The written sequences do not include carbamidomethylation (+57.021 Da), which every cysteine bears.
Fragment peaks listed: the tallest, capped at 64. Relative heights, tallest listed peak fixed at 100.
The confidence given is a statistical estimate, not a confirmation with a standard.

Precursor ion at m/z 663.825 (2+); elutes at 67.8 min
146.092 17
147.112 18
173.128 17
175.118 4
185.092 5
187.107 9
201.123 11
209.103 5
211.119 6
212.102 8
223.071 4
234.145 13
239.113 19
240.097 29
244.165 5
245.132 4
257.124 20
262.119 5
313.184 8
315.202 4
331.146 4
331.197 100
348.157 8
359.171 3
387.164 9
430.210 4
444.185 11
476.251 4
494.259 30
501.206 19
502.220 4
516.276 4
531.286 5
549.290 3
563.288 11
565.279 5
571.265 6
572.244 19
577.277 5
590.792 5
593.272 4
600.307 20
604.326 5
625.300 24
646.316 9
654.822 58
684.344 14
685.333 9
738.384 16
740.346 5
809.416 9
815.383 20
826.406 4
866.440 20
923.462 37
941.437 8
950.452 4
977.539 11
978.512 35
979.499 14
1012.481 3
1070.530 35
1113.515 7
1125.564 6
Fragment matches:
ion	m/z
y1	147.112
internal PS	185.092
y2	234.145
b2-H2O	239.113
b2-NH3	240.097
internal IM	245.132
b2	257.124
internal FGG	262.119
y3-H2O	313.184
y3	331.197
internal YPS	348.157
b3-NH3	387.164
b4-NH3	444.185
y4-H2O	476.251
y4	494.259
b5-NH3	501.206
b6-H2O	571.265
b6-NH3	572.244
y11-H2O++	590.792
y5	625.300
precursor-H2O++	654.822
b7-H2O	684.344
b7-NH3	685.333
y6	738.384
y7	809.416
b8-H2O	815.383
y8	866.440
y9	923.462
y10	1070.530
Best match: QQFGGAIMYPSK, probability 99%
Elemental formula: C60H91N15O17S
Calculated monoisotopic mass: 1325.6438 Da
Bonds covered: 10 of 11
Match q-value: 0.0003
Observed mass: 1325.635 Da
Termini: one end was not made by the enzyme
Order not shown by the fragments: none

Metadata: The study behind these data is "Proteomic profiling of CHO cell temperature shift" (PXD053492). The sample comes from Cricetulus griseus. Experimental condition: strain: CHO-K1 (monoclonal antibody producing); material: cells; medium: SFM-II; treatment: temperature shift to 31 °C. The digestion used trypsin. Run on Orbitrap Eclipse, fragmented with HCD.